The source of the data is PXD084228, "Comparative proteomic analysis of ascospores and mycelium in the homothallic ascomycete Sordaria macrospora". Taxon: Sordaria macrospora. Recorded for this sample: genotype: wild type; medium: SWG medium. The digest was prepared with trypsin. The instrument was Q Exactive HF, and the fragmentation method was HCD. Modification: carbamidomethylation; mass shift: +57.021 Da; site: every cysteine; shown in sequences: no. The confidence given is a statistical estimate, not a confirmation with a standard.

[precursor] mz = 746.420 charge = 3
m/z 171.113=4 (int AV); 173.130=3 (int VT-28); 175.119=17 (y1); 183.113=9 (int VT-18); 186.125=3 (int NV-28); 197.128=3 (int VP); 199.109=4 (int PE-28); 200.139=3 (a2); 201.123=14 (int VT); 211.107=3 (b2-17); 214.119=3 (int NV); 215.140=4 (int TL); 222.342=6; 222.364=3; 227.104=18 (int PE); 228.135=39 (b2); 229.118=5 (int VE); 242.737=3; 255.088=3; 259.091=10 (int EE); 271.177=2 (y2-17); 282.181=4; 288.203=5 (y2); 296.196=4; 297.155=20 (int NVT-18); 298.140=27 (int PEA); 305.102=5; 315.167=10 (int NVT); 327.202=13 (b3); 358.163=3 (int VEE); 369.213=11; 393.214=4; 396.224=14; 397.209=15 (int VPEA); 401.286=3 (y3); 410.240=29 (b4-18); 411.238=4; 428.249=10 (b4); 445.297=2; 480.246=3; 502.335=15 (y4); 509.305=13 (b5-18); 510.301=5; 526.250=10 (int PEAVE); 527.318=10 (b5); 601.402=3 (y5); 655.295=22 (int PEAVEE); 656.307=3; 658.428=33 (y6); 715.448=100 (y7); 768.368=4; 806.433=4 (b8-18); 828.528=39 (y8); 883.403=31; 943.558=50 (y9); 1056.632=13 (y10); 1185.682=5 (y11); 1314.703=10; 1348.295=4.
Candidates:
1. INVTVPEAVEEIDIGGVTLIR, probability 0.99
Modified residues: none
Formula: C99H169N25O33
Calculated monoisotopic mass: 2236.2315 Da
Intensity explained: 83%
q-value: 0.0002
Protein match: MGS-like domain-containing protein (SMACR_05730, A0A8S8ZBR0)
Protein positions: 114-134
Taxon: Sordaria macrospora